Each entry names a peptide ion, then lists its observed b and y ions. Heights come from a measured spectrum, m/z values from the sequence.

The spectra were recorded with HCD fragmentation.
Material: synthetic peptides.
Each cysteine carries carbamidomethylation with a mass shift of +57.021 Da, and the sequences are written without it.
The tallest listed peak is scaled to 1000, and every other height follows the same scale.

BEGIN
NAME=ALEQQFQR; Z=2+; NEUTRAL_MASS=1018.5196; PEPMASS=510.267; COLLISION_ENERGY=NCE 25
mass       norm. int. annotation
================================
175.119    300        y(1)+
185.128    1000       b(2)+
289.656    38         y(4)++
303.178    310        y(2)+
314.171    194        b(3)+
353.685    85         y(5)++
418.206    304        y(6)++
442.230    79         b(4)+
450.246    506        y(3)+
474.749    262        y(7)++
570.288    65         b(5)+
578.305    479        y(4)+
706.363    662        y(5)+
717.357    31         b(6)+
835.406    984        y(6)+
845.415    24         b(7)+
948.490    15         y(7)+
END

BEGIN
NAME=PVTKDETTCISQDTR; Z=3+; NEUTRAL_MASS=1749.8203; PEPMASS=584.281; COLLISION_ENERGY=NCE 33
mass       norm. int. annotation
================================
175.119    109        y(1)+
197.128    211        b(2)+
276.167    552        y(2)+
298.176    54         b(3)+
386.198    31         b(7)++
391.194    96         y(3)+
436.722    36         b(8)++
516.737    86         b(9)++
519.252    200        y(4)+
606.284    1000       y(5)+
670.341    38         b(6)+
719.368    352        y(6)+
727.333    56         y(12)++
771.388    77         b(7)+
777.857    117        y(13)++
827.391    117        y(14)++
872.436    61         b(8)+
879.399    266        y(7)+
980.447    77         y(8)+
1032.467   114        b(9)+
1325.564   48         y(11)+
END

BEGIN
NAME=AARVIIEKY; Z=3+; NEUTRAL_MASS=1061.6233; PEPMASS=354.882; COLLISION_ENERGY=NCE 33
mass       norm. int. annotation
================================
143.081    73         b(2)+
150.095    49         b(3)++
182.081    104        y(1)+
199.629    24         b(4)++
256.171    23         b(5)++
276.655    31         y(4)++
299.183    1000       b(3)+
310.176    709        y(2)+
398.251    794        b(4)+
439.219    247        y(3)+
460.782    13         y(7)++
496.300    57         y(8)++
511.335    638        b(5)+
552.303    173        y(4)+
624.419    21         b(6)+
665.387    15         y(5)+
753.462    10         b(7)+
END

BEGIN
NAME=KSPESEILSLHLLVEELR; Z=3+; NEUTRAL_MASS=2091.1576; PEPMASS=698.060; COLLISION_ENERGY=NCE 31
mass       norm. int. annotation
================================
157.097    64         b(3)++
175.119    284        y(1)+
216.134    326        b(2)+
288.203    520        y(2)+
417.246    173        y(3)+
504.795    318        y(8)++
529.262    36         b(5)+
546.288    300        y(4)+
561.338    68         y(9)++
604.854    82         y(10)++
611.327    478        b(11)++
645.357    538        y(5)+
661.396    136        y(11)++
667.869    156        b(12)++
717.938    62         y(12)++
724.411    88         b(13)++
758.441    1000       y(6)+
771.388    88         b(7)+
773.946    43         b(14)++
782.459    98         y(13)++
825.975    424        y(14)++
838.467    53         b(15)++
871.525    805        y(7)+
884.472    100        b(8)+
890.496    240        y(15)++
902.988    42         b(16)++
939.023    984        y(16)++
971.504    152        b(9)+
982.539    417        y(17)++
1008.584   626        y(8)+
1084.589   219        b(10)+
1121.668   174        y(9)+
1208.700   324        y(10)+
1321.784   265        y(11)+
1434.868   65         y(12)+
END

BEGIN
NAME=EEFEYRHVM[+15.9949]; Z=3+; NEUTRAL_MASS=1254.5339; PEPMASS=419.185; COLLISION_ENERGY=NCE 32
mass       norm. int. annotation
================================
166.053    1000       y(1)+
265.122    311        y(2)+
279.644    39         y(4)++
361.176    365        y(5)++
402.181    84         y(3)+
425.697    382        y(6)++
499.232    438        y(7)++
558.282    164        y(4)+
563.753    34         y(8)++
721.345    272        y(5)+
850.388    174        y(6)+
END

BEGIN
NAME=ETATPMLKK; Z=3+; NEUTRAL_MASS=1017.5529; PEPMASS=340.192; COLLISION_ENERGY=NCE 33
mass       norm. int. annotation
================================
147.113    930        y(1)+
275.208    772        y(2)+
308.696    1000       y(5)++
359.220    166        y(6)++
388.292    563        y(3)+
519.332    849        y(4)+
616.385    999        y(5)+
717.433    127        y(6)+
END

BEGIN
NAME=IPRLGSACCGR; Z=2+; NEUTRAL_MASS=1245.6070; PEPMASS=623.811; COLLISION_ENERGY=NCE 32
mass       norm. int. annotation
================================
175.119    536        y(1)+
367.245    357        b(3)+
518.742    577        y(9)++
567.269    923        y(10)++
623.239    573        y(5)+
695.420    141        b(7)+
767.292    465        y(7)+
855.451    157        b(8)+
880.376    1000       y(8)+
1015.481   139        b(9)+
1072.503   180        b(10)+
END

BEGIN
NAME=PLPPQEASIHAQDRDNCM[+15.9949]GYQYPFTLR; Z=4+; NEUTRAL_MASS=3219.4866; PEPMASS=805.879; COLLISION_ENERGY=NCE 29
mass       norm. int. annotation
================================
175.119    69         y(1)+
211.144    401        b(2)+
308.197    26         b(3)+
317.190    171        y(5)++
389.251    32         y(3)+
398.721    57         y(6)++
535.785    16         b(10)++
536.319    54         y(4)+
633.372    609        y(5)+
646.311    16         y(10)++
717.651    42         y(17)+++
763.337    66         y(18)+++
796.435    285        y(6)+
896.736    22         y(22)+++
918.911    36         y(14)++
924.494    191        y(7)+
939.422    43         y(23)+++
971.773    295        y(24)+++
1004.124   1000       y(25)+++
1040.454   56         y(16)++
1075.973   128        y(17)++
1087.557   35         y(8)+
1280.079   27         y(21)++
END

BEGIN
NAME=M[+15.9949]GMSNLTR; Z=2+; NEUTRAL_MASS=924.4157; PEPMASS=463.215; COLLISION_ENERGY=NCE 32
mass       norm. int. annotation
================================
175.119    310        y(1)+
205.064    538        b(2)+
276.167    147        y(2)+
336.105    355        b(3)+
389.251    514        y(3)+
503.294    161        y(4)+
590.326    1000       y(5)+
721.366    220        y(6)+
778.388    499        y(7)+
END